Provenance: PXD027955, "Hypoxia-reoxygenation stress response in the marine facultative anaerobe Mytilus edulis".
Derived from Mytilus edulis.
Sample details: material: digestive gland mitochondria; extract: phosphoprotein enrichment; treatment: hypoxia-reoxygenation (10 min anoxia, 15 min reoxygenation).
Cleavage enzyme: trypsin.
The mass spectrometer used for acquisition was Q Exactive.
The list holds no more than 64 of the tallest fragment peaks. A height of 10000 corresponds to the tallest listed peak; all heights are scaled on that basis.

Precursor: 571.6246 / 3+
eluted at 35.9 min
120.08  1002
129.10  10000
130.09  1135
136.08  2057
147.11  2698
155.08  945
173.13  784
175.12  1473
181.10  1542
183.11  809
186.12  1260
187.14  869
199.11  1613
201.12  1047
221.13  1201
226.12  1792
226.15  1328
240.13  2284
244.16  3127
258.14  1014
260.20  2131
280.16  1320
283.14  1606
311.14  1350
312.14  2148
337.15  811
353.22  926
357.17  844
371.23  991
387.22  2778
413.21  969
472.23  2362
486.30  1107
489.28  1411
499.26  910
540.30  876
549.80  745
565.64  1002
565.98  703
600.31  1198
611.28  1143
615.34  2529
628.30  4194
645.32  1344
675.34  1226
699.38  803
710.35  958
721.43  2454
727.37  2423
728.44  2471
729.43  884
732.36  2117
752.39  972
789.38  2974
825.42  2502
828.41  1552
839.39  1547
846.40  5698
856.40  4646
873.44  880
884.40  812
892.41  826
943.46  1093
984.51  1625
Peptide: EKISPTGGPGGGGENLSR (very high)
Elemental formula: C70H117N23O27
Calculated mass: 1711.8489 Da
Mass error: +1.8 ppm
Cleavages seen: 10 of 17
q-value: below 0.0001
Measured neutral mass: 1711.852 Da
Order not shown by the fragments: E1-K2, P5-G8, G13-E14, N15-S17
Peaks accounted for: 175.12 y1, 240.13 b2-H2O, 258.14 b2, 353.22 b3-H2O, 357.17 internal ENL, 371.23 b3, 472.23 y10^2, 489.28 y4, 600.31 y5-H2O, 628.30 y14^2, 675.34 y6, 732.36 y7, 752.39 b8-H2O, 789.38 y8, 846.40 y9, 943.46 y10
Further peaks fit a co-eluting peptide: QVRDEVEKIENKPK, 3+, precursor 571.31. Ions: 147.11 y1, 244.16 y2, 486.30 y4, 499.26 b4, 615.34 y5, 727.37 b6, 984.51 b8